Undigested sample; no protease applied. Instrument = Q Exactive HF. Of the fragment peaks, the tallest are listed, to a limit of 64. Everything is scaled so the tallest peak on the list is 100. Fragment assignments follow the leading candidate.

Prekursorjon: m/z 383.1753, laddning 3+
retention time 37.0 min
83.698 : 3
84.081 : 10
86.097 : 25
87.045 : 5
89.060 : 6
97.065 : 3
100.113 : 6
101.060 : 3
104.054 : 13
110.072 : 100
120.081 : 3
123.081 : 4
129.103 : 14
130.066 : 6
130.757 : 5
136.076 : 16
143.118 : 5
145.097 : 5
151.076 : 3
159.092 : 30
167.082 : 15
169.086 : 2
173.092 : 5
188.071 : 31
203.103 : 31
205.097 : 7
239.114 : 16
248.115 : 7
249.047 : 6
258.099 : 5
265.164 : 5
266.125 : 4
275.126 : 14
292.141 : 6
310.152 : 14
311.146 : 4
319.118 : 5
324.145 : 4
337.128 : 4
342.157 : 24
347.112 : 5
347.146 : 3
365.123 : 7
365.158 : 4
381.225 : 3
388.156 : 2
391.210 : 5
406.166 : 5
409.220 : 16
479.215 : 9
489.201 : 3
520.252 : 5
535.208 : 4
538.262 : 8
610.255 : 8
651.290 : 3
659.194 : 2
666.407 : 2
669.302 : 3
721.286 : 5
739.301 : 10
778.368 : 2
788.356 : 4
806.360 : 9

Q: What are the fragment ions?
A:
m/z 205.097: y1
m/z 342.157: y2
m/z 479.215: y3
m/z 610.255: y4
m/z 739.301: y5
m/z 239.114: b2
m/z 310.152: b3
m/z 409.220: b4
m/z 538.262: b5
m/z 669.302: b6
m/z 806.360: b7
m/z 324.145: y2-H2O
m/z 721.286: y5-H2O
m/z 292.141: b3-H2O
m/z 391.210: b4-H2O
m/z 520.252: b5-H2O
m/z 651.290: b6-H2O
m/z 788.356: b7-H2O
m/z 381.225: a4
m/z 778.368: a7
m/z 145.097: internal TA-CO
m/z 173.092: internal TA
m/z 275.126: internal HH
m/z 406.166: internal MHH
m/z 535.208: internal EMHH
m/z 104.054: imm(M)
m/z 110.072: imm(H)
m/z 159.092: imm(W)

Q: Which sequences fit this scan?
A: HTAVEMHHW (confidence 99%)

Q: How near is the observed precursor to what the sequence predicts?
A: The computed m/z is 383.1749; the error is therefore +1.0 ppm.

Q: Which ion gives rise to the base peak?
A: What appears at m/z 110.072 is imm(H), namely the immonium ion of histidine.

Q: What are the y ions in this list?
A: y1, y2, y3, y4 and y5.